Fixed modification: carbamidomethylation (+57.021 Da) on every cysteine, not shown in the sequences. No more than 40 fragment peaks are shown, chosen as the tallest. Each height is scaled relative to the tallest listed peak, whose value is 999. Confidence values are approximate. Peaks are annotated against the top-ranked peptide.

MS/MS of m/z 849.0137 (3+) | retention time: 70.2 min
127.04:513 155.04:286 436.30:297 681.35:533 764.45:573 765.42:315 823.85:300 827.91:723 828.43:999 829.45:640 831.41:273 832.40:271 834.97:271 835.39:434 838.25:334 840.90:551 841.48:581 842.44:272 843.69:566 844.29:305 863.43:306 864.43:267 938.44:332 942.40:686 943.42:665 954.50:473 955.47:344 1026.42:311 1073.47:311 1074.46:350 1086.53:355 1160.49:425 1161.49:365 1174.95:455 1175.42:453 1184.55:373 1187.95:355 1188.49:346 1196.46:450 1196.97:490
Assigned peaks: [(436.30, "y4"), (681.35, "y6"), (828.43, "y7"), (942.40, "y8"), (1073.47, "y9"), (1160.49, "y10"), (1196.46, "y22^2"), (155.04, "b2"), (127.04, "a2"), (829.45, "y7 isotope"), (1161.49, "y10 isotope")]
Assignment: GPPSR[+0.9840]GGHMDDGGYSMNFNMSSSR
Conf.: 60%
Lower-ranked matches: GPPSRGGHMDDGGYSMN[+0.9840]FNMSSSR (prob. 25%)
Observed mass: 2544.019 Da

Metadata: The analysed material came from Homo sapiens. The proteins underwent trypsin digestion. Fragmentation: HCD; instrument: Orbitrap Fusion Lumos. Fragment tolerance: 0.5 m/z.